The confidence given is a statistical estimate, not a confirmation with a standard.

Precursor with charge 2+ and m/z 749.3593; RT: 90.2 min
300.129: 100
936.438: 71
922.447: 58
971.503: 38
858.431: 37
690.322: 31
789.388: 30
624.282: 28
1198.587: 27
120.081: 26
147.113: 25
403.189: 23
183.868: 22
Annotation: 147.11 y1+ +K, 624.28 y5+, 922.45 y8+ +NAL, 1198.59 y10+ +YI, 300.13 b3+ +NGQ, 690.32 b6+ +YIN
Sequence: NGQYINALGM(+15.99)SWK - 90%
Formula: C66H100N18O20S; Share of listed intensity explained: 52%; Bond coverage: 5 of 12; Neutral mass: 1496.704 Da; Order not shown by the fragments: N1-Q3, Y4-I5, A7-L8, G9-W12

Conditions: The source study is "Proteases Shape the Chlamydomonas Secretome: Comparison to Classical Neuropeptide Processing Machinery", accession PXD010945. Material from Chlamydomonas reinhardtii was analysed. Soluble secretome of mating Chlamydomonas reinhardtii gametes (plus and minus mixed) was analysed to find proteases and cleaved extracellular matrix proteins such as pherophorins. Proteins were fractionated by SDS-PAGE gel slices and identified by LC-MS/MS. Runs are replicate secretome preparations without a comparison between conditions. Conditions of this sample: material: soluble secretome of mating gametes; extract: SDS-PAGE gel slice, tryptic digest. Cleaved with trypsin. Run on Orbitrap Fusion.